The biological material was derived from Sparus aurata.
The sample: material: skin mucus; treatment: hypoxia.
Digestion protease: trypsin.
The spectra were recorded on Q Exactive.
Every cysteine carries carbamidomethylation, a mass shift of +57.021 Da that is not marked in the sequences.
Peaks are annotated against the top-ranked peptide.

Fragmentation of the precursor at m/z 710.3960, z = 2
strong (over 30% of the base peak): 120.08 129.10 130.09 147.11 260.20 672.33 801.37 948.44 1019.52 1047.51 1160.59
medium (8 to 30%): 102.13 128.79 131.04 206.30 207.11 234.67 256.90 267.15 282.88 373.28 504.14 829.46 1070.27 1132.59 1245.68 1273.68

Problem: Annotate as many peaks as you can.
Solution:
147.11  y(1) +K
260.20  y(2) +L
373.28  y(3) +L
672.33  b(6)
801.37  b(7) +E
948.44  b(8) +F
1047.51  b(9) +V
1160.59  b(10) +L
1273.68  b(11) +L
129.10  y(1)-H2O
130.09  y(1)-NH3
1245.68  y(11)-H2O
1019.52  a(9)
1132.59  a(10)
120.08  imm F

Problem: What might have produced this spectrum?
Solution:
- RATVEN(deam)EFVLLK | 98%